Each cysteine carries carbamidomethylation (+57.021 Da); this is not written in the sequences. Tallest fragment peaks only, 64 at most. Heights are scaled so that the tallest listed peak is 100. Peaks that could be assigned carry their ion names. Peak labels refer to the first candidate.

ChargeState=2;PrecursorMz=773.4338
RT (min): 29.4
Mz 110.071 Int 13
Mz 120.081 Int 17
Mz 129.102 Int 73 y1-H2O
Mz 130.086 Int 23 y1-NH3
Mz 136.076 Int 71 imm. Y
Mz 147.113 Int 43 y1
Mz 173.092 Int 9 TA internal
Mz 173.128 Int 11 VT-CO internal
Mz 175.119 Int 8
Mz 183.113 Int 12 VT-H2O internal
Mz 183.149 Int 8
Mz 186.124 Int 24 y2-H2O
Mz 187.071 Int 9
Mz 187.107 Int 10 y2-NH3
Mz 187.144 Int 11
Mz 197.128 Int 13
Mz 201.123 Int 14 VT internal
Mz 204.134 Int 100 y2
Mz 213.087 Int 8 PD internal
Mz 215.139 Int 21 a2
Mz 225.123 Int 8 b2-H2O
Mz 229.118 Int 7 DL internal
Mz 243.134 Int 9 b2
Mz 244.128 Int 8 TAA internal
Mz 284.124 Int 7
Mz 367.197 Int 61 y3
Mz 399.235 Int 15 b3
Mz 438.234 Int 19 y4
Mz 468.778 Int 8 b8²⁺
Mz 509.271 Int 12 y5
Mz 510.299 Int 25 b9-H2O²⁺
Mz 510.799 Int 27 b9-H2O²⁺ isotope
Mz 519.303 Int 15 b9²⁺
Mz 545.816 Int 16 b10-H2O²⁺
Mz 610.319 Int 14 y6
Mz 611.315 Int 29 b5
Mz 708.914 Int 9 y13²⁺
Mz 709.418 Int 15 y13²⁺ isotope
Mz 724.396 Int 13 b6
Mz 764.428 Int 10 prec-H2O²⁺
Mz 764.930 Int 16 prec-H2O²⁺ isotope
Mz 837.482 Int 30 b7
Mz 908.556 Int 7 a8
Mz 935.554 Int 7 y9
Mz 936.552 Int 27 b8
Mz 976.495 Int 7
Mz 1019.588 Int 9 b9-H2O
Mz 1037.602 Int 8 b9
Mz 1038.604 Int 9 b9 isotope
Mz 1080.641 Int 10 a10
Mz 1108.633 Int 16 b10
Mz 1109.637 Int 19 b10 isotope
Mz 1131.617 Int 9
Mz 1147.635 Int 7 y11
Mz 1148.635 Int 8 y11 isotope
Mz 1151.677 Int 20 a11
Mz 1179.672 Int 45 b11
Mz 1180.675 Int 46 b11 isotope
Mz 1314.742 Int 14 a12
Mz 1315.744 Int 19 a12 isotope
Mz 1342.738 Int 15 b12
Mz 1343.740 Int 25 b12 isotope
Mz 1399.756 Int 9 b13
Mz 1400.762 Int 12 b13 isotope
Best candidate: ELRPDLLVTAAYGK
Reliability: almost certain
Modified residues: none | Calculated monoisotopic mass: 1544.8562 Da | From protein: Methionyl-tRNA formyltransferase (fmt, A3DCX5) | Residues: 76-89 | Protein's organism: Acetivibrio thermocellus

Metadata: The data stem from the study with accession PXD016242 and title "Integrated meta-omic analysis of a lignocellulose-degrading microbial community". Proteolysis: trypsin. Instrument = Q Exactive; fragmentation = HCD.